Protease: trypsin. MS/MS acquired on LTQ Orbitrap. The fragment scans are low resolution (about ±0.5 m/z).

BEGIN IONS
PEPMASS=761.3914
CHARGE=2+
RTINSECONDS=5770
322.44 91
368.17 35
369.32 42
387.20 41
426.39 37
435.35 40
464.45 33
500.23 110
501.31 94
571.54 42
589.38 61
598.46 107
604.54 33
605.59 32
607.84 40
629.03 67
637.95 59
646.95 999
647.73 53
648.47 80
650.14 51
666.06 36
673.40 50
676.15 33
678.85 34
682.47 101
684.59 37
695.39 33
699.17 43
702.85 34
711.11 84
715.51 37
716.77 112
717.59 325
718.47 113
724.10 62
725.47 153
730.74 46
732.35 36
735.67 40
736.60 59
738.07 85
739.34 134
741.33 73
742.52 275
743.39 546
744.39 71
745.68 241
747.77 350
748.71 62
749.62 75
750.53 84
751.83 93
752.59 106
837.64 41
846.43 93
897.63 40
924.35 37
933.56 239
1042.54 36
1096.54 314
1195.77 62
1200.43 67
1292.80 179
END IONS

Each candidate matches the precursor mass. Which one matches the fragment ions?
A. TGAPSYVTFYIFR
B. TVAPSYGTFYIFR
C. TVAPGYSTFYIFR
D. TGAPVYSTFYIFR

Option D: TGAPVYSTFYIFR. b and y ions matched in the spectrum: 13 for A, 10 for B, 14 for C and 17 for D.

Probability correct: 99%
Peak labels: {"y2+": 322.44, "b5+": 426.39, "y3+": 435.35, "b6-H2O+": 571.54, "b6+": 589.38, "y4+": 598.46, "y10++": 646.95, "a7+": 648.47, "y11++": 682.47, "y12++": 711.11, "y5+": 745.68, "precursor-H2O++": 752.59, "y6+": 846.43, "y7+": 933.56, "y8+": 1096.54, "y9+": 1195.77, "y10+": 1292.80}